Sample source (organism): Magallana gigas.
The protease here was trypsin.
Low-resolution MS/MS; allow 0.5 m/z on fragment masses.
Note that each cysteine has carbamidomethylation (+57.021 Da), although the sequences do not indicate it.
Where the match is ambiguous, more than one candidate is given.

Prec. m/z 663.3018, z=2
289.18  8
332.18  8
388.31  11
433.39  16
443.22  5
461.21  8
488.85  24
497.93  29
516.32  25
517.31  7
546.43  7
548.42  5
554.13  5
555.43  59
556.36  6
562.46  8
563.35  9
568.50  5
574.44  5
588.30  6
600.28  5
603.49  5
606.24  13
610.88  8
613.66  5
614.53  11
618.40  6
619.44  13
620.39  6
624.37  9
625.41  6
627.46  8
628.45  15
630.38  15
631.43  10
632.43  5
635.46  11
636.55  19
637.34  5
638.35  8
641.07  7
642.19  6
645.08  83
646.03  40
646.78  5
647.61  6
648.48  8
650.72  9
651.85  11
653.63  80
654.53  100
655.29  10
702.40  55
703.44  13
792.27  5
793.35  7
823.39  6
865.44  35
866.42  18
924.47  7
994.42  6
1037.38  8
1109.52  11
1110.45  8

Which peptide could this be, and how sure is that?
SEDEYGEKVNR [very high, 99%]

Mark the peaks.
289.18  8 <y2>
332.18  8 <b3>
388.31  11 <y3>
433.39  16 <y7^2>
443.22  5 <b4-H2O>
461.21  8 <b4>
488.85  24 <y8-H2O^2>
497.93  29 <y8^2>
516.32  25 <y4>
517.31  7 <y4 iso1>
546.43  7 <?>
548.42  5 <?>
554.13  5 <?>
555.43  59 <y9^2>
556.36  6 <?>
562.46  8 <?>
563.35  9 <?>
568.50  5 <?>
574.44  5 <?>
588.30  6 <?>
600.28  5 <?>
603.49  5 <?>
606.24  13 <b5-H2O>
610.88  8 <?>
613.66  5 <?>
614.53  11 <?>
618.40  6 <?>
619.44  13 <?>
620.39  6 <?>
624.37  9 <?>
625.41  6 <?>
627.46  8 <?>
628.45  15 <?>
630.38  15 <?>
631.43  10 <?>
632.43  5 <?>
635.46  11 <?>
636.55  19 <?>
637.34  5 <?>
638.35  8 <?>
641.07  7 <?>
642.19  6 <?>
645.08  83 <?>
646.03  40 <?>
646.78  5 <?>
647.61  6 <?>
648.48  8 <?>
650.72  9 <?>
651.85  11 <?>
653.63  80 <?>
654.53  100 <precursor-H2O^2>
655.29  10 <?>
702.40  55 <y6>
703.44  13 <y6 iso1>
792.27  5 <b7-H2O>
793.35  7 <?>
823.39  6 <?>
865.44  35 <y7>
866.42  18 <y7 iso1>
924.47  7 <?>
994.42  6 <y8>
1037.38  8 <b9>
1109.52  11 <y9>
1110.45  8 <y9 iso1>